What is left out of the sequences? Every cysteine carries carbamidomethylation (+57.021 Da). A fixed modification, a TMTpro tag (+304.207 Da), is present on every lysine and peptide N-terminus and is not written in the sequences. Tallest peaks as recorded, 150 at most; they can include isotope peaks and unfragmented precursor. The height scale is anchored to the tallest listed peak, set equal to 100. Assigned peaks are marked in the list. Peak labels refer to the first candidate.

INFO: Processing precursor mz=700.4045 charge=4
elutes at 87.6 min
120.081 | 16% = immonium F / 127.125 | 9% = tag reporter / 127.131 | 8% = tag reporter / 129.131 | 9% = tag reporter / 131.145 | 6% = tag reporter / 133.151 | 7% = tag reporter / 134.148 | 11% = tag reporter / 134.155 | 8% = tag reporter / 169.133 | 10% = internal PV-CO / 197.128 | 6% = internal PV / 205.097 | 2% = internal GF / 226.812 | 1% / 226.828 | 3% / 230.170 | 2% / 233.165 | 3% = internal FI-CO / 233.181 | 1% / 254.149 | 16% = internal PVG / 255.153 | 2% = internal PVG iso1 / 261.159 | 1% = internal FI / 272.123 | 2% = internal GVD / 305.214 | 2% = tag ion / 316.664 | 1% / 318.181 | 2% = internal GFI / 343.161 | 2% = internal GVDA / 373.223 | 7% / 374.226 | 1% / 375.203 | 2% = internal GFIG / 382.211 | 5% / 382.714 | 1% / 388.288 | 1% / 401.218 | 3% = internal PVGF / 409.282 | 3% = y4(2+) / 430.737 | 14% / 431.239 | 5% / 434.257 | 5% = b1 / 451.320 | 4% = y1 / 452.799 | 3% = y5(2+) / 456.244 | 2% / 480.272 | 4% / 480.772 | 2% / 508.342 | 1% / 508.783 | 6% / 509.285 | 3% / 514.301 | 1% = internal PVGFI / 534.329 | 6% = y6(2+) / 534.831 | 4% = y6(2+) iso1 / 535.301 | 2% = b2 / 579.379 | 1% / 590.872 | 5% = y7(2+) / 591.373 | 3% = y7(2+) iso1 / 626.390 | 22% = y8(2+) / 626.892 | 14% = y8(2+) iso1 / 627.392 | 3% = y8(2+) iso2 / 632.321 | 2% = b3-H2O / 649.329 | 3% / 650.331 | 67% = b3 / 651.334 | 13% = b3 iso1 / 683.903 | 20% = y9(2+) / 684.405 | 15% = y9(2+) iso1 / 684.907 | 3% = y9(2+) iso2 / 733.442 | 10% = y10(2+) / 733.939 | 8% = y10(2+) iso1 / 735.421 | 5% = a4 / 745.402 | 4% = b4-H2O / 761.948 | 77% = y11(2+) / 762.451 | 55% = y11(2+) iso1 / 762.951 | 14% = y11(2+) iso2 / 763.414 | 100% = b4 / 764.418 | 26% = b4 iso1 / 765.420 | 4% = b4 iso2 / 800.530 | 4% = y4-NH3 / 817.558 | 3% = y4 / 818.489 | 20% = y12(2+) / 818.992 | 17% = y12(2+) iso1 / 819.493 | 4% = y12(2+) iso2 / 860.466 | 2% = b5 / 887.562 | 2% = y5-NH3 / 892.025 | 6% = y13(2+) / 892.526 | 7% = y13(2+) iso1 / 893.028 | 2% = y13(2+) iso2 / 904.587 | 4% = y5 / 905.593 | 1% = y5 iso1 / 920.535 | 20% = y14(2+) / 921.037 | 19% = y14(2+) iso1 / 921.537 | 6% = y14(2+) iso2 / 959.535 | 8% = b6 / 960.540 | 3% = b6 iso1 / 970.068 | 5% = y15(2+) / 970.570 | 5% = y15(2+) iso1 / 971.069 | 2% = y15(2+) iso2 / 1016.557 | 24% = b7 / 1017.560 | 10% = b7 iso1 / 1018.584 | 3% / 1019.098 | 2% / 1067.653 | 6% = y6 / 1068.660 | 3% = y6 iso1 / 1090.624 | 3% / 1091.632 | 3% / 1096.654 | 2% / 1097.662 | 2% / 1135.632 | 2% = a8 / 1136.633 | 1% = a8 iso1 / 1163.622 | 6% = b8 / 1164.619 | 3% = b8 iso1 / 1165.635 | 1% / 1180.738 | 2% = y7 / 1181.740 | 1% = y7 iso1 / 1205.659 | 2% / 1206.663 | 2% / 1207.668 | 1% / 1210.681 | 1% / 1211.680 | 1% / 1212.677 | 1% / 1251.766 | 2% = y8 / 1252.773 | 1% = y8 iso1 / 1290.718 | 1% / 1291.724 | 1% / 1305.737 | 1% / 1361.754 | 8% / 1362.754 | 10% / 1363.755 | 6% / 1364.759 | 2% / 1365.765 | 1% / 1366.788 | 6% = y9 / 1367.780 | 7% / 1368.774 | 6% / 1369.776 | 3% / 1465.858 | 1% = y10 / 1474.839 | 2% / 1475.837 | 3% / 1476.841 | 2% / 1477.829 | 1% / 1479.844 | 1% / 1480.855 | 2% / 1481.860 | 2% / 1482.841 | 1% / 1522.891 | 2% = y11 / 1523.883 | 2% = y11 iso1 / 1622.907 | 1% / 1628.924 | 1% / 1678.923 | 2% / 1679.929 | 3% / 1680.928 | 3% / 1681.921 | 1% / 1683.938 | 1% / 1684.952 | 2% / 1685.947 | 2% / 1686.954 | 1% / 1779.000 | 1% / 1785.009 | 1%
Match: ETDLPVGFIGVDALYSPIRK (99%)
Precursor error: +0.5 ppm
Share of listed intensity explained: 84%
Backbone bonds with an ion: 17 of 19
Species: Bdellovibrio bacteriovorus

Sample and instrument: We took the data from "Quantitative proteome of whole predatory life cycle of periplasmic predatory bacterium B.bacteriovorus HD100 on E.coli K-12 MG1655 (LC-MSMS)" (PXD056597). The biological source of the sample is Bdellovibrio bacteriovorus HD100. Recorded for this sample: strain: HD100 and K-12 MG1655; material: cell pellet; genotype: wild type; medium: Ca/HEPES buffer. The digestion used trypsin. For these measurements the instrument was Orbitrap Fusion Lumos.